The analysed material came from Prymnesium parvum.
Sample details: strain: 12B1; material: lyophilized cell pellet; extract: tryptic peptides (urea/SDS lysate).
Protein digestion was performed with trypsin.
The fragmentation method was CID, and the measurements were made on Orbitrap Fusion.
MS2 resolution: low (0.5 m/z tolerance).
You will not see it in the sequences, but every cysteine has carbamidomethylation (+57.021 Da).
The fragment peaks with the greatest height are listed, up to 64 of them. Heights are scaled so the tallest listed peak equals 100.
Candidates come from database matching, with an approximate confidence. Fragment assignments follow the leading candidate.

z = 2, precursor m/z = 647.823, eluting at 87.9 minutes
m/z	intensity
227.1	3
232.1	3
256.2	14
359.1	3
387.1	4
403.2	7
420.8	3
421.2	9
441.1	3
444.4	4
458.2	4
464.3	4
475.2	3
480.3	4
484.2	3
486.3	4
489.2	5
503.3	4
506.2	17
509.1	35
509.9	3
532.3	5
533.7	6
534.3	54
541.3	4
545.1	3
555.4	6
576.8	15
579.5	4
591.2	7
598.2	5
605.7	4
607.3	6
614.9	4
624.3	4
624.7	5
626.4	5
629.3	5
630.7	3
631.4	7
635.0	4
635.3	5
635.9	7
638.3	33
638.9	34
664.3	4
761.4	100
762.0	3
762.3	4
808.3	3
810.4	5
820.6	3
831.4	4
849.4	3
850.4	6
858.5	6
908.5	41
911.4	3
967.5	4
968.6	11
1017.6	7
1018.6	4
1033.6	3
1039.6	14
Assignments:
* 464.3 = y4
* 664.3 = y6
* 761.4 = y7
* 908.5 = y8
* 1039.6 = y9
* 576.8 = y10++
* 256.2 = b3
* 534.3 = b5
* 631.4 = b6
* 1033.6 = b10
* 506.2 = a5
* 638.9 = parent-H2O++
ID: AAIMFPSLDSSR (high, 99%)
Molecular formula: C56H91N15O18S; Theoretical neutral mass: 1293.6387 Da; Explained intensity: 51%; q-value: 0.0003; Taxon: Prymnesium parvum; Precursor neutral mass: 1293.631 Da; Residues the ladder does not order: S7-L8, D9-S10, S11-R12